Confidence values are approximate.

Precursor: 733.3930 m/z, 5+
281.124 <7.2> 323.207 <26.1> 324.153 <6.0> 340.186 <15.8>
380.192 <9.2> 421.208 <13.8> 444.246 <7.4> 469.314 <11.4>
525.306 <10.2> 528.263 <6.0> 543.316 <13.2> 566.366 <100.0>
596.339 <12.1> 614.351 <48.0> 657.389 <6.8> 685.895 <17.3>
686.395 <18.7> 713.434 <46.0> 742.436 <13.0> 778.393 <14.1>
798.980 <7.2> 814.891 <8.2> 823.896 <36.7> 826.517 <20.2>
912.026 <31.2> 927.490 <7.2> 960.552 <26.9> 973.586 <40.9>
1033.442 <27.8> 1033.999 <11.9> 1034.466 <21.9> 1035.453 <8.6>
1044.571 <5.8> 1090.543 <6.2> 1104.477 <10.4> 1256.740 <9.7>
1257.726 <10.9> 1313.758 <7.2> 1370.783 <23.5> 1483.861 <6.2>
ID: VDKTVAPSTC(+71.04)SKPTC(+57.02)PPPELLGGPSVFIFPPKPK, 0.35; else another sequence or form, 0.65
Neutral mass: 3661.929 Da
Fragment matches:
281.124 <7.2>[unknown] 323.207 <26.1>[int(PPK)] 324.153 <6.0>[int(PPE)] 340.186 <15.8>[int(PEL)]
380.192 <9.2>[unknown] 421.208 <13.8>[int(PPPE)] 444.246 <7.4>[b4] 469.314 <11.4>[y4]
525.306 <10.2>[b5-18] 528.263 <6.0>[b10-18^2] 543.316 <13.2>[b5] 566.366 <100.0>[y5]
596.339 <12.1>[b6-18] 614.351 <48.0>[b6] 657.389 <6.8>[y12^2] 685.895 <17.3>[y13^2]
686.395 <18.7>[y13^2 M+1] 713.434 <46.0>[y6] 742.436 <13.0>[y14^2] 778.393 <14.1>[unknown]
798.980 <7.2>[y15^2] 814.891 <8.2>[b15-18^2] 823.896 <36.7>[b15^2] 826.517 <20.2>[y7]
912.026 <31.2>[y17^2] 927.490 <7.2>[unknown] 960.552 <26.9>[y18^2] 973.586 <40.9>[y8]
1033.442 <27.8>[unknown] 1033.999 <11.9>[b19^2] 1034.466 <21.9>[unknown] 1035.453 <8.6>[unknown]
1044.571 <5.8>[unknown] 1090.543 <6.2>[b20^2] 1104.477 <10.4>[unknown] 1256.740 <9.7>[y11]
1257.726 <10.9>[unknown] 1313.758 <7.2>[y12] 1370.783 <23.5>[y13] 1483.861 <6.2>[y14]

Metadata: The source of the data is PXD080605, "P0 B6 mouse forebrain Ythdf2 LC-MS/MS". Sample origin: Mus musculus. Protein cleavage by trypsin. Acquired on Q Exactive Plus with HCD.